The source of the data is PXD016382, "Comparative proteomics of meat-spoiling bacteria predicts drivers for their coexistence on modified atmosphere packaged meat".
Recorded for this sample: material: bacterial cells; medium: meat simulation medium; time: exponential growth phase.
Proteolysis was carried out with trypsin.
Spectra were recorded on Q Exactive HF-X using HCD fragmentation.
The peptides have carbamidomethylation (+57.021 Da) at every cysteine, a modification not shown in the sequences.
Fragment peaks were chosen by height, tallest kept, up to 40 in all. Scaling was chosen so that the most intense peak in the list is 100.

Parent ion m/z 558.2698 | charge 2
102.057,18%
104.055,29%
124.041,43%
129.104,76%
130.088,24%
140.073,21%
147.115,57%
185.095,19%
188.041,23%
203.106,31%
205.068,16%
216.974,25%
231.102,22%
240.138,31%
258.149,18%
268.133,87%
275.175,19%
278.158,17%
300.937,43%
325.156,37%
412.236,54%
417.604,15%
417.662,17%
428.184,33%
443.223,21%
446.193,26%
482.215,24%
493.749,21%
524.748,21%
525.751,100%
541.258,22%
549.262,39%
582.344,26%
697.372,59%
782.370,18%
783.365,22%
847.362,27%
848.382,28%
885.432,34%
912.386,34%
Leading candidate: ETGMDAVHQK [0.99]
Mods: none
Chemical formula: C45H74N14O17S
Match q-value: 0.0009
Source protein: Farnesyl diphosphate synthase (RAK27_06625, A0AAW9JRU1)
Position in protein: 234-243
Stretches of unproven order: G3-M4, A6-V7
Ion assignments: 147.115 [y(1)], 275.175 [y(2)], 412.236 [y(3)], 582.344 [y(5)], 697.372 [y(6)], 885.432 [y(8)], 443.223 [y(8)^2], 493.749 [y(9)^2], 231.102 [b(2)], 129.104 [y(1)-18], 130.088 [y(1)-17], 258.149 [y(2)-17], 102.057 [a(1)], 203.106 [a(2)], 549.262 [precursor-18^2], 104.055 [imm. M]